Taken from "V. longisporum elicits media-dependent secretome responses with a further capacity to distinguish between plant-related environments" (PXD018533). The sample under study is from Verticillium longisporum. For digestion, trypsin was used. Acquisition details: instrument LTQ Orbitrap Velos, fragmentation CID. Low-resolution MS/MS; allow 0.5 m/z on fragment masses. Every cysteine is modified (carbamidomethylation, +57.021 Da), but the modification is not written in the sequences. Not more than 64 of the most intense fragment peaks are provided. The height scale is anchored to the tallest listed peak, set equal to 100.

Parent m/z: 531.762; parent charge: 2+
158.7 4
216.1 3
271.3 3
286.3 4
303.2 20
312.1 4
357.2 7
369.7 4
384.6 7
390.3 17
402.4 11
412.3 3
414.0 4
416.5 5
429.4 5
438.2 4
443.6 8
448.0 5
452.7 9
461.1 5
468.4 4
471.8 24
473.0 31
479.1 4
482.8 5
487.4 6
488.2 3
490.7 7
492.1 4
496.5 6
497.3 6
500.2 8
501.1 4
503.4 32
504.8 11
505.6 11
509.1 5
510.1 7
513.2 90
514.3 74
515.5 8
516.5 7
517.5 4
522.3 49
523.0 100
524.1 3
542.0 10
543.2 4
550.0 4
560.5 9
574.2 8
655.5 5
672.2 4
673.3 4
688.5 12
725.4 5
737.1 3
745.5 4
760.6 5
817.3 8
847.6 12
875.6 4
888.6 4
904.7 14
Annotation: [(286.3, "y3-NH3"), (303.2, "y3"), (357.2, "b4-H2O"), (390.3, "y4"), (452.7, "y9^2"), (503.4, "y5"), (523.0, "p-H2O^2"), (560.5, "b6"), (655.5, "b7-H2O"), (688.5, "y7"), (760.6, "b8"), (888.6, "b10"), (904.7, "y9")]
Assignment: SASENAISGAR (0.99)
PTMs: none; Elemental formula: C41H71N15O18; Monoisotopic mass: 1061.5102 Da; Explained intensity: 31%; Bond coverage: 6 of 10; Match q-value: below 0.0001; Observed mass: 1061.509 Da